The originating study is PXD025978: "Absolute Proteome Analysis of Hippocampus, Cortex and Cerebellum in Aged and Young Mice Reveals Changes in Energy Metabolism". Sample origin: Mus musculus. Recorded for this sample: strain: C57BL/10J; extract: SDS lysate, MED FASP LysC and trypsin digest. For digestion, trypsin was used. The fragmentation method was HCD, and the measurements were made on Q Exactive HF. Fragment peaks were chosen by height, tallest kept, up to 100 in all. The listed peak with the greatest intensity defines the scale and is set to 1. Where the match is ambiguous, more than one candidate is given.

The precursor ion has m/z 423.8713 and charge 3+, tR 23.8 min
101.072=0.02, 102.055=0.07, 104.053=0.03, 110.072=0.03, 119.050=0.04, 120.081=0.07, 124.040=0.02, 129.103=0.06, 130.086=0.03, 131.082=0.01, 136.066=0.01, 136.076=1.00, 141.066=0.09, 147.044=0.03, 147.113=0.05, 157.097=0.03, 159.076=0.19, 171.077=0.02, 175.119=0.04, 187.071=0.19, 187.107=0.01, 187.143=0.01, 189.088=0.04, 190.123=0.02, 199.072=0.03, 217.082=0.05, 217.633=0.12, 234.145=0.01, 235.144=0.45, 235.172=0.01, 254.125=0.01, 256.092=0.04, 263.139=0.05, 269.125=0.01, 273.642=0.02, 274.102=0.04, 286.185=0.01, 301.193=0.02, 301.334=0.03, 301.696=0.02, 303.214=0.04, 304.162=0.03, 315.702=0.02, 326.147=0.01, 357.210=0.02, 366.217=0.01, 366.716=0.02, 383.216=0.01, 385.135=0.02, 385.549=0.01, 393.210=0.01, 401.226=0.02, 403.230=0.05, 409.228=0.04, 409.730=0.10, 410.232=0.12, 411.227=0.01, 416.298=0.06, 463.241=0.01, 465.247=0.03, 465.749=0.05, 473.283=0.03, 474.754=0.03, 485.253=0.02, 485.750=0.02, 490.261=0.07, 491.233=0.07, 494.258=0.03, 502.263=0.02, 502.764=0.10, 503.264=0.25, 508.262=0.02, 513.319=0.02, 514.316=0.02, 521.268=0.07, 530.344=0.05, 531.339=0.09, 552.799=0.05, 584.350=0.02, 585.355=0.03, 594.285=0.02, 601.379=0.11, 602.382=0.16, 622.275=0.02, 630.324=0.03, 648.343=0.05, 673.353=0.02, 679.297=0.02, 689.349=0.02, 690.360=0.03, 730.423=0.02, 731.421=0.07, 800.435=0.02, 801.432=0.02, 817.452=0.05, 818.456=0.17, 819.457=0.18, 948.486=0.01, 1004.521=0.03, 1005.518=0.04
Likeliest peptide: NRYGMGTSVER (prob. 95%)
Elemental formula: C51H84N18O18S | Theoretical neutral mass: 1268.5932 Da | Intensity explained: 25% | Cleavages seen: 7 of 10 | Taxon: Mus musculus | Measured neutral mass: 1268.592 Da | Termini: one end was not made by the enzyme | Order taken from the database: N1-G4
Annotated peaks:
immonium E	102.06
immonium M	104.05
immonium Y	136.08
y1	175.12
b2-NH3	254.13
y2	304.16
y3	403.23
a4	463.24
y4	490.26
b4	491.23
a5	594.29
b5	622.28
y6-H2O	630.32
b6	679.30